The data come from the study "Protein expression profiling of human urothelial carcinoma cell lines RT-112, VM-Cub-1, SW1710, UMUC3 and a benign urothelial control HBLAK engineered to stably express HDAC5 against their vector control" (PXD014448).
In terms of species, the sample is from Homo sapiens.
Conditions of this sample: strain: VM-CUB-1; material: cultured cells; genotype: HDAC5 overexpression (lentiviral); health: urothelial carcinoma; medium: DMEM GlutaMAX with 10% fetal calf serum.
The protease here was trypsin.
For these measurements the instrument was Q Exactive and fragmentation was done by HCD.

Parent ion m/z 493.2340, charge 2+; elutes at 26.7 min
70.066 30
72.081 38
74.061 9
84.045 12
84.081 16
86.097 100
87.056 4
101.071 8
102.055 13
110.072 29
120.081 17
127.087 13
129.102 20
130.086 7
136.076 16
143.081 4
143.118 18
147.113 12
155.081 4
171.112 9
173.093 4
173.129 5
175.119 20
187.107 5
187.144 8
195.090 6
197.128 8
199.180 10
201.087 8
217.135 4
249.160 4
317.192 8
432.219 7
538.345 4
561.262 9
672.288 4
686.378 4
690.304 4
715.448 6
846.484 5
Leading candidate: [-17.0265]-QLAEEDAAR
Assignment confidence: very strong
Mods: cyclisation to pyroglutamate on the N-terminus
Molecular formula: C40H64N12O17
Share of listed intensity explained: 38%
Cleavages seen: 5 of 8
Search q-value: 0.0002
Protein: Plectin (PLEC, Q15149)
Location: 1955-1963
Measured neutral mass: 984.453 Da
Assignments: 86.097: immonium L/I, 175.119: y1, 102.055: immonium E, 84.045: a1, 561.262: y5, 197.128: a2, 101.071: immonium Q, 317.192: y3, 432.219: y4, 690.304: y6, 672.288: y6-H2O